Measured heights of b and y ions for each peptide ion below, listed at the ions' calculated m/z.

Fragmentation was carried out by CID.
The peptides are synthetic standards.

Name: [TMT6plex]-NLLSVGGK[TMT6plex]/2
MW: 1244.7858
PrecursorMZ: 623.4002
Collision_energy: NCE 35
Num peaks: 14
344.21 42 b1
376.28 8 y1
433.30 15 y2
457.30 63 b2
490.32 81 y3
570.38 71 b3
589.39 35 y4
657.41 41 b4
676.42 100 y5
756.48 22 b5
789.50 62 y6
813.50 13 b6
870.52 6 b7
902.59 26 y7

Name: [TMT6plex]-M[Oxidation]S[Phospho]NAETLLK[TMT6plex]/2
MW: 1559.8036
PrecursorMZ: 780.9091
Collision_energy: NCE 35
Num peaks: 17
376.28 74 y1
377.21 26 b1
489.36 44 y2
544.20 12 b2
592.81 11 y8^2
602.44 31 y3
658.25 7 b3
703.49 77 y4
729.28 16 b4
832.53 34 y5
858.33 28 b5
903.57 35 y6
959.37 4 b6
1017.61 100 y7
1072.46 4 b7
1184.61 17 y8
1185.54 40 b8

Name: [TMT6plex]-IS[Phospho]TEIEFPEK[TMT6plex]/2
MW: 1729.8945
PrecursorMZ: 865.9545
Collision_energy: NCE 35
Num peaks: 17
343.25 15 b1
376.28 36 y1
505.32 7 y2
510.25 7 b2
602.37 100 y3
611.30 4 b3
740.34 26 b4
749.44 97 y4
853.43 25 b5
878.48 40 y5
982.47 51 b6
991.57 41 y6
1120.61 20 y7
1129.54 35 b7
1221.66 43 y8
1355.63 9 b9
1388.65 5 y9

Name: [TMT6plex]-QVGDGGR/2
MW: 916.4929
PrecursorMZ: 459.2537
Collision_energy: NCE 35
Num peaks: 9
175.12 8 y1
289.16 83 y3
358.23 16 b1
404.19 2 y4
514.32 4 b3
560.28 8 y6
629.35 100 b4
686.37 3 b5
743.39 8 b6

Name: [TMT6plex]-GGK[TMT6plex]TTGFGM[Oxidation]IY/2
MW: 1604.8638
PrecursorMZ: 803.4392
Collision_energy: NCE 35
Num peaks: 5
554.33 9 b7^2
582.84 13 b8^2
656.36 100 b9^2
701.47 4 b3
712.90 39 b10^2

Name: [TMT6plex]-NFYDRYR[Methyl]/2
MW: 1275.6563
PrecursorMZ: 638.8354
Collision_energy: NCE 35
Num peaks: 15
189.13 2 y1
344.21 5 b1
352.20 2 y2
463.24 6 b5^2
467.23 3 y6^2
491.28 12 b2
508.30 72 y3
544.77 11 b6^2
623.33 24 y4
654.34 4 b3
769.37 100 b4
786.39 2 y5
925.47 4 b5
933.46 3 y6
1088.54 7 b6

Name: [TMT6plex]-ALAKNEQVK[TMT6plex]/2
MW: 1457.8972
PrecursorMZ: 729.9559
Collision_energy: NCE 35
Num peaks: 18
301.21 31 b1
376.28 100 y1
414.29 38 b2
428.76 6 b6^2
475.34 25 y2
485.33 44 b3
523.31 25 y7^2
542.32 38 b8^2
579.86 31 y8^2
603.40 25 y3
613.42 62 b4
846.49 50 y5
856.51 19 b6
974.58 31 y6
984.57 12 b7
1045.62 38 y7
1083.64 25 b8
1158.70 25 y8

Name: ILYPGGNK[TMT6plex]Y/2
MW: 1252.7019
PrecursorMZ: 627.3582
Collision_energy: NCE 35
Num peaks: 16
227.18 5 b2
390.24 7 b3
432.74 100 y6^2
487.29 3 b4
514.27 67 y7^2
536.82 35 b8^2
539.34 3 y2
544.31 2 b5
570.82 3 y8^2
601.33 3 b6
653.38 1 y3
710.40 3 y4
767.42 3 y5
864.48 37 y6
1027.54 4 y7
1072.64 2 b8

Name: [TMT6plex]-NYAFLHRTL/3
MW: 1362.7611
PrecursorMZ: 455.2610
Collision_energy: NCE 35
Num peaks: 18
233.15 4 y2
263.66 29 y4^2
320.20 17 y5^2
344.21 7 b1
389.25 22 y3
393.73 19 y6^2
429.25 3 y7^2
488.27 7 b6^2
507.28 30 b2
510.78 2 y8^2
526.31 100 y4
566.32 7 b7^2
578.31 56 b3
616.84 4 b8^2
639.39 34 y5
725.38 57 b4
786.46 19 y6
838.47 12 b5

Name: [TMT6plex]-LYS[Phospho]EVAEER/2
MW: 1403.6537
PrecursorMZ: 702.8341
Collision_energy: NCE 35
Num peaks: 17
304.16 90 y2
343.25 34 b1
433.20 17 y3
450.18 2 y7^2
504.24 55 y4
506.32 100 b2
531.71 12 y8^2
603.31 49 y5
673.32 66 b3
732.35 83 y6
802.36 17 b4
899.35 20 y7
901.43 43 b5
972.46 24 b6
1062.41 41 y8
1101.51 62 b7
1230.55 30 b8